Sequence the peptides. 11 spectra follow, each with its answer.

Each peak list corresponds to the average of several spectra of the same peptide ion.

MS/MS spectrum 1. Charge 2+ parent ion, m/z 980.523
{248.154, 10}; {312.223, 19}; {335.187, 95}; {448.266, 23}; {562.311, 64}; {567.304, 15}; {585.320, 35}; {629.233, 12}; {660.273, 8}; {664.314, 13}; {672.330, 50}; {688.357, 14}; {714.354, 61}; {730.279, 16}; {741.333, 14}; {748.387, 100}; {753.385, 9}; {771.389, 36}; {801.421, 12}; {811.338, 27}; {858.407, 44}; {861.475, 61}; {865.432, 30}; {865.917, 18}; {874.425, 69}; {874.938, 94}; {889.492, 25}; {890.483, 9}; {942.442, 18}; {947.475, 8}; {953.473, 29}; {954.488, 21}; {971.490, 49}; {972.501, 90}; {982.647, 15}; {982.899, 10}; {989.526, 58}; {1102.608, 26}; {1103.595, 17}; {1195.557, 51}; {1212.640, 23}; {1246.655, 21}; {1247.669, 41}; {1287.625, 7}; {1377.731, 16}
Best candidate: VIVGSEEGSLQLWNISTK
ID confidence: secure
Other contenders: none found
Formula: C87H142N22O29
Calculated monoisotopic mass: 1959.0313 Da
Fragment annotation:
y2	248.154
b3	312.223
y3	335.187
y4	448.266
y5	562.311
b6-H2O	567.304
b6	585.320
y12++	688.357
b7	714.354
y6	748.387
b8	771.389
b9	858.407
y7	861.475
y16-H2O++	865.432
y16-NH3++	865.917
y16++	874.425
y16++ M+1	874.938
b10-H2O	953.473
b10-H2O M+1	954.488
b10	971.490
y8-NH3	972.501
y8	989.526
y9	1102.608
y9 M+1	1103.595
b12	1212.640
y11	1246.655

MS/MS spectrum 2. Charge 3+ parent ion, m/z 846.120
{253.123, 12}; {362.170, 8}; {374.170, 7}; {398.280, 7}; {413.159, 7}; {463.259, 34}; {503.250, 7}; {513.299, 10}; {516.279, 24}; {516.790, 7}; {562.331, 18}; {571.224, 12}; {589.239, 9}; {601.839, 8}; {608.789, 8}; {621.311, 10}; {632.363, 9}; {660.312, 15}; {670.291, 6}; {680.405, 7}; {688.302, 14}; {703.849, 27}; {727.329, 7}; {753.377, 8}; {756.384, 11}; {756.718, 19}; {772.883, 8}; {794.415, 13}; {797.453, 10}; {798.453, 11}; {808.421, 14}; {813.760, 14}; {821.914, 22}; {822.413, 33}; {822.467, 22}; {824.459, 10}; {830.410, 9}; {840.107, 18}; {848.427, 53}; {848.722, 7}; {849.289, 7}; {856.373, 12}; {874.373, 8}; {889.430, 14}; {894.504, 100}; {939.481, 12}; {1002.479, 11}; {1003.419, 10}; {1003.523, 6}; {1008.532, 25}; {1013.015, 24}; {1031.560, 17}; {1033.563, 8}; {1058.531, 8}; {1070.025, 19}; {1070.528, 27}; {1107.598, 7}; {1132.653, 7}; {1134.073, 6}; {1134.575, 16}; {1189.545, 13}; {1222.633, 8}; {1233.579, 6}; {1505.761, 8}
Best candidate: VGIKDFNDIFWAVHPGGPAILNR
ID confidence: probable
Other contenders: none found
Formula: C119H178N32O30
Calculated monoisotopic mass: 2535.3387 Da
Fragment annotation:
b5	513.299
y10++	516.279
b12++	703.849
b13++	753.377
b7-H2O	756.384
y8	797.453
b14++	821.914
b14++ M+1	822.413
y15++	824.459
p-H2O+++	840.107
b8	889.430
y9	894.504
y18-H2O++	1003.523
y10	1031.560
y19++	1070.025
y19++ M+1	1070.528
y20++	1134.073
y20++ M+1	1134.575
b13	1505.761

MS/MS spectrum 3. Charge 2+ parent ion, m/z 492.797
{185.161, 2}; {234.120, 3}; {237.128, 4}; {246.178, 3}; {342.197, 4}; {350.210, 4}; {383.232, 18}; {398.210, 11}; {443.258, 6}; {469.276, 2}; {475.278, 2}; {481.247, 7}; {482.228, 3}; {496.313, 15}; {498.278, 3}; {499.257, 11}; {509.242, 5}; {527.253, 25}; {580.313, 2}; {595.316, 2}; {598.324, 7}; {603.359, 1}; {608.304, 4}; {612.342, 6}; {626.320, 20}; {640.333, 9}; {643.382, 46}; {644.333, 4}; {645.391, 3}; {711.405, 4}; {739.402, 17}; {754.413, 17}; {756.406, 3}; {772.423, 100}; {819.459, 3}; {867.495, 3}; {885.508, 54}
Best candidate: VLEFLHVK
ID confidence: secure
Other contenders: none found
Formula: C48H77N11O11
Calculated monoisotopic mass: 983.5804 Da
Fragment annotation:
a2	185.161
internal HV	237.128
y2	246.178
b3	342.197
internal LHV	350.210
y3	383.232
internal FLH	398.210
y7++	443.258
y4	496.313
internal EFLH	527.253
y5	643.382
a6	711.405
b6	739.402
y6-H2O	754.413
y6	772.423
y7-H2O	867.495
y7	885.508

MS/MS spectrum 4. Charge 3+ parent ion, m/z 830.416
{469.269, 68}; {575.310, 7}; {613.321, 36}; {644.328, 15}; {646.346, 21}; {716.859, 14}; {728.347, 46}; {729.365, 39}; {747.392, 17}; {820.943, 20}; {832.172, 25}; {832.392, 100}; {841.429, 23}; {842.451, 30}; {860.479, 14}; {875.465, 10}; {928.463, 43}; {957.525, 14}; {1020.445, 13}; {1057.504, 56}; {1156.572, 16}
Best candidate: VGALFSATIGC(+57.02)GAQVESLDGSPPQK
ID confidence: probable
Other contenders: none found
Formula: C107H173N29O37S
Calculated monoisotopic mass: 2488.2268 Da
Fragment annotation:
y4	469.269
b6	575.310
y6	613.321
b7	646.346
y7	728.347
b8	747.392
y8	841.429
b9	860.479
y9	928.463
y10	1057.504
y11	1156.572

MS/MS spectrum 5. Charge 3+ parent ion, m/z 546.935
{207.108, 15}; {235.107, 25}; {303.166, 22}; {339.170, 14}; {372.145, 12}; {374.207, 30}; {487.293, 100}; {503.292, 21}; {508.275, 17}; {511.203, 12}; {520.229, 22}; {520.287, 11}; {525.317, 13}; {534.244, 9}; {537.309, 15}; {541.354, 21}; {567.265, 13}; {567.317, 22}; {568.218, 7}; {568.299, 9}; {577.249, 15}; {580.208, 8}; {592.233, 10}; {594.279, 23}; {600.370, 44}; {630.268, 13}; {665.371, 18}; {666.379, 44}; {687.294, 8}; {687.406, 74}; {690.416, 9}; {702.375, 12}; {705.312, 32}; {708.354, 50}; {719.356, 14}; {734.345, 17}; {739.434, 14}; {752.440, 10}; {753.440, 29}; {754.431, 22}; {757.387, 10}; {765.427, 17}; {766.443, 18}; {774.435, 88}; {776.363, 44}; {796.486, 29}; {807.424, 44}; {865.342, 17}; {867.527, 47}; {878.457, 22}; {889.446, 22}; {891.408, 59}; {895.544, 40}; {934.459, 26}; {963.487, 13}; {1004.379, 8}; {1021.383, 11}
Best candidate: YAVGEGQC(+57.02)SSLLAQR
ID confidence: secure
Other contenders: none found
Formula: C68H111N21O24S
Calculated monoisotopic mass: 1637.7832 Da
Fragment annotation:
a2	207.108
b2	235.107
y2	303.166
internal GEGQ	372.145
y3	374.207
y4	487.293
b5	520.229
b6	577.249
y5	600.370
b7-H2O	687.294
y6	687.406
b7	705.312
y7-NH3	757.387
y7	774.435
b8	865.342
y8	934.459
b10-H2O	1021.383

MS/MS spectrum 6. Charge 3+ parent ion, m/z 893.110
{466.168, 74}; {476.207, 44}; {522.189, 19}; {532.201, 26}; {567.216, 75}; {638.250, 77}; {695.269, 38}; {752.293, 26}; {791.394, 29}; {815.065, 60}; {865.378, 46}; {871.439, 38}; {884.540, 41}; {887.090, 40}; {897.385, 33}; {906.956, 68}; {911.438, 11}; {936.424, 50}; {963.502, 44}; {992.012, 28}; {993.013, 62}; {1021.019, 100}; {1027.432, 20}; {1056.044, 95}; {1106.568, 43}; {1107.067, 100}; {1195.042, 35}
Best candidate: YAAC(+57.02)TAGGIASC(+57.02)GLTHMAVTPLDLVK
ID confidence: probable
Other contenders: none found
Formula: C115H189N31O36S3
Calculated monoisotopic mass: 2676.3074 Da
Fragment annotation:
b4	466.168
b5	567.216
b6	638.250
b7	695.269
b8	752.293
y23+++	791.394
y24+++	815.065
b9	865.378
y16++	871.439
y8	884.540
p-H2O+++	887.090
b18++	897.385
y17++	906.956
b10	936.424
y18++	963.502
y19++	992.012
y21++	1056.044
y22++	1106.568
y22++ M+1	1107.067

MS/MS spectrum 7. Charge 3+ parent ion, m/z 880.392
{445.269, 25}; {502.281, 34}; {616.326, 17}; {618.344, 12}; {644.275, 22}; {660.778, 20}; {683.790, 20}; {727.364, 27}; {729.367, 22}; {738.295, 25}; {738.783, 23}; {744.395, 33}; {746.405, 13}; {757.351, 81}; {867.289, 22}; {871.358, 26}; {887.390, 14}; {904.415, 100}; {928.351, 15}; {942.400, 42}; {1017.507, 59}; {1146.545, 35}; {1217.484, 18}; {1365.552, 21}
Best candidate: WAQNSGINC(+57.02)EGFEELC(+57.02)QNGQAVK
ID confidence: probable
Other contenders: none found
Formula: C110H167N33O39S2
Calculated monoisotopic mass: 2638.1540 Da
Fragment annotation:
y4	445.269
y5	502.281
y6	616.326
b6	644.275
y7-NH3	727.364
a7	729.367
y7	744.395
b7	757.351
y8-NH3	887.390
y8	904.415
y9	1017.507
y10	1146.545
b11	1217.484

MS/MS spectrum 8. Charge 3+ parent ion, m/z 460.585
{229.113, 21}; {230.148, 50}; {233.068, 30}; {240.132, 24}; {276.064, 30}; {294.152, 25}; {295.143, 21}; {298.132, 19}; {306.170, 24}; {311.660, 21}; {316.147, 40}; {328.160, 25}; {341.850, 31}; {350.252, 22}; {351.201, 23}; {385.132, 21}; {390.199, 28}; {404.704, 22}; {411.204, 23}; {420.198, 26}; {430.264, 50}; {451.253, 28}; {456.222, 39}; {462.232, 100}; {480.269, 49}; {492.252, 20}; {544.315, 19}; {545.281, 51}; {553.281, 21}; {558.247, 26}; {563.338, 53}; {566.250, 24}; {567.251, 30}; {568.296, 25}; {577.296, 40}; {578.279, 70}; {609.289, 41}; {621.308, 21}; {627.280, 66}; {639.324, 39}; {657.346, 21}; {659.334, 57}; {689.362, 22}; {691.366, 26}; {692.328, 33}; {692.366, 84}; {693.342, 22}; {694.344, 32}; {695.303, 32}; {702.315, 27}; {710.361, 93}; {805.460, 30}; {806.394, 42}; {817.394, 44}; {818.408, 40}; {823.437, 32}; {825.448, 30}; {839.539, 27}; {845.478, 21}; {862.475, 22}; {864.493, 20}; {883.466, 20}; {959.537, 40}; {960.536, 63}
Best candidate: YEKPGLELTTTK
ID confidence: secure
Other contenders: none found
Formula: C62H102N14O21
Calculated monoisotopic mass: 1378.7344 Da
Fragment annotation:
y2-H2O	230.148
y9++	480.269
y10++	544.315
b5-NH3	558.247
y5	563.338
y6	692.366
y7	805.460
b7	817.394
b7 M+1	818.408
y8-NH3	845.478
y8	862.475
y9	959.537

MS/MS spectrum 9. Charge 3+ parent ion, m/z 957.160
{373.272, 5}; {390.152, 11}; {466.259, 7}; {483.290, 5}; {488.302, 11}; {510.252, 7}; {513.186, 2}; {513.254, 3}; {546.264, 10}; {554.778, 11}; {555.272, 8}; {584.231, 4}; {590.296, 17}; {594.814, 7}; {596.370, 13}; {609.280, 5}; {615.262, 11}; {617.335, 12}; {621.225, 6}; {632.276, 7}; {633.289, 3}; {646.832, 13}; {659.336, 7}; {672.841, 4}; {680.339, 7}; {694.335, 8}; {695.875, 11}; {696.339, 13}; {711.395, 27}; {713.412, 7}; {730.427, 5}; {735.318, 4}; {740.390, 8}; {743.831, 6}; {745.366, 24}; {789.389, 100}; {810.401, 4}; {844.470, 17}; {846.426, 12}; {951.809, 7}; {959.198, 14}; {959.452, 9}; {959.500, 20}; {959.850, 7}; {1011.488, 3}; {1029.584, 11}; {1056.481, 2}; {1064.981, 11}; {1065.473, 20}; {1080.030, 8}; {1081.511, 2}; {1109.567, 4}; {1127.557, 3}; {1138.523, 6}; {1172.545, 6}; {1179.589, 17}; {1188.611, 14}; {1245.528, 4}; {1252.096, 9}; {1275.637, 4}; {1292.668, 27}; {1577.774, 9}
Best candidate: VAVVNLDPANDALPYEC(+57.02)AINIEDLIK
ID confidence: probable
Other contenders: none found
Formula: C127H205N31O42S
Calculated monoisotopic mass: 2868.4579 Da
Fragment annotation:
y3	373.272
b5-NH3	466.259
b5	483.290
y4	488.302
y10++	594.814
b6	596.370
y5	617.335
internal PYEC(+57.02)A	621.225
y11++	659.336
b7	711.395
y6-NH3	713.412
y6	730.427
y13++	789.389
y7	844.470
y19++	1080.030
b12	1179.589
y10	1188.611
b13-NH3	1275.637
b13	1292.668
y13	1577.774

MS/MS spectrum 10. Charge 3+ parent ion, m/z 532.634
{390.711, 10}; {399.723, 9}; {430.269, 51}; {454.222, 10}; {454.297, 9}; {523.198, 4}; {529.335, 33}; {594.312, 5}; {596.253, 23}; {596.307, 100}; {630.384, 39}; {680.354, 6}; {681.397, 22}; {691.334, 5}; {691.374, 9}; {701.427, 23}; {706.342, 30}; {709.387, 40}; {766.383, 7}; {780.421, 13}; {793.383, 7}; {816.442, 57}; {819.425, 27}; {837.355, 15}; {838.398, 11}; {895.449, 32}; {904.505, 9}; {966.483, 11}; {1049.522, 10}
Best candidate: VRPENLADATVLAAR
ID confidence: secure
Other contenders: none found
Formula: C68H118N22O22
Calculated monoisotopic mass: 1594.8791 Da
Fragment annotation:
b7++	390.711
y8-H2O++	399.723
y4	430.269
internal PENL	454.222
y5	529.335
b5	596.307
y6	630.384
a6	681.397
b6-H2O	691.374
y7	701.427
b6	709.387
b7	780.421
y8	816.442
b8	895.449
b9	966.483
b10-H2O	1049.522

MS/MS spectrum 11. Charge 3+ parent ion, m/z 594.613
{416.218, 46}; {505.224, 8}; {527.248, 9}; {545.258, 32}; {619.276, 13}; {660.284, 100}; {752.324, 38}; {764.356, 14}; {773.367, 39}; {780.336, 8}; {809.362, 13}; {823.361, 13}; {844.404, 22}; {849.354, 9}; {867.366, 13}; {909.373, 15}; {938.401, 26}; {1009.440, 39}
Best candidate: WDHPPFSAALDEPSGR
ID confidence: probable
Other contenders: none found
Formula: C80H112N22O25
Calculated monoisotopic mass: 1780.8169 Da
Fragment annotation:
y4	416.218
b9++	505.224
y5-H2O	527.248
y5	545.258
b11++	619.276
y6	660.284
y7	773.367
b6	780.336
y8	844.404
b7-H2O	849.354
b7	867.366
b8	938.401
b9	1009.440

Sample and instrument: Species: Zea mays. The data were collected using CID fragmentation.